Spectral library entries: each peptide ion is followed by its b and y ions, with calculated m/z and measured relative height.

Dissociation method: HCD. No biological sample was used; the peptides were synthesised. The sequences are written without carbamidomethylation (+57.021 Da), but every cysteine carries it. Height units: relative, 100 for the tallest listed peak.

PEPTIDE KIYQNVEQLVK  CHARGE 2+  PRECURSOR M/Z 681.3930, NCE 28
147.113	27	y1
242.186	16	b2
246.181	23	y2
324.179	1	b5 2+
359.265	9	y3
373.713	1	b6 2+
405.250	9	b3
438.235	8	b7 2+
479.272	1	y8 2+
487.324	12	y4
502.264	14	b8 2+
533.308	4	b4
558.806	9	b9 2+
560.803	6	y9 2+
608.340	2	b10 2+
616.366	15	y5
617.346	3	y10 2+
647.351	3	b5
715.435	9	y6
746.420	11	b6
829.478	27	y7
875.462	17	b7
957.536	23	y8
1003.521	29	b8
1116.605	32	b9
1120.600	100	y9
1215.673	20	b10
1233.684	28	y10

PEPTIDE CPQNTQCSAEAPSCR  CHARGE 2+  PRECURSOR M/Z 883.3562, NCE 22
258.091	3	b2
335.150	3	y2
386.149	9	b3
422.182	3	y3
500.192	13	b4
519.234	100	y4
590.271	42	y5
601.240	5	b5
719.314	12	y6
729.298	10	b6
754.814	33	y13 2+
790.351	12	y7
803.341	20	y14 2+
877.383	13	y8
889.329	8	b7
1037.414	18	y9
1047.398	5	b9
1165.472	13	y10
1176.441	30	b10
1247.478	51	b11
1266.520	14	y11
1380.563	15	y12

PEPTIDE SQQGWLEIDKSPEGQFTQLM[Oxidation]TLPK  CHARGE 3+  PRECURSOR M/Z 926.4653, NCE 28
147.113	8	y1
216.098	92	b2
244.166	100	y2
344.156	35	b3
357.250	9	y3
401.178	31	b4
458.297	14	y4
474.265	5	y8 2+
547.799	4	y9 2+
587.257	29	b5
605.333	17	y5
685.341	2	b12 2+
700.341	15	b6
718.417	20	y6
749.862	3	b13 2+
753.387	37	y13 2+
796.903	9	y14 2+
829.384	11	b7
842.402	11	b15 2+
846.475	19	y7
860.951	22	y15 2+
915.936	5	b16 2+
918.464	34	y16 2+
942.468	7	b8
947.523	54	y8
966.460	5	b17 2+
975.006	34	y17 2+
1039.527	50	y18 2+
1057.495	8	b9
1094.591	37	y9
1096.069	61	y19 2+
1185.590	12	b10
1189.109	23	y20 2+
1217.620	54	y21 2+
1222.650	6	y10
1272.622	22	b11
1279.672	20	y11
1281.649	26	y22 2+
1498.717	6	b13
1505.767	28	y13
1592.799	10	y14
1835.921	3	y16

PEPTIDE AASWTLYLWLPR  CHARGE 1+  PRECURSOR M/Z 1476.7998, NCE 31
272.172	97	y2
385.256	57	y3
517.241	40	b5
630.325	37	b6
793.388	48	b7
906.472	100	b8
960.567	38	y7
1092.551	61	b9
1205.635	56	b10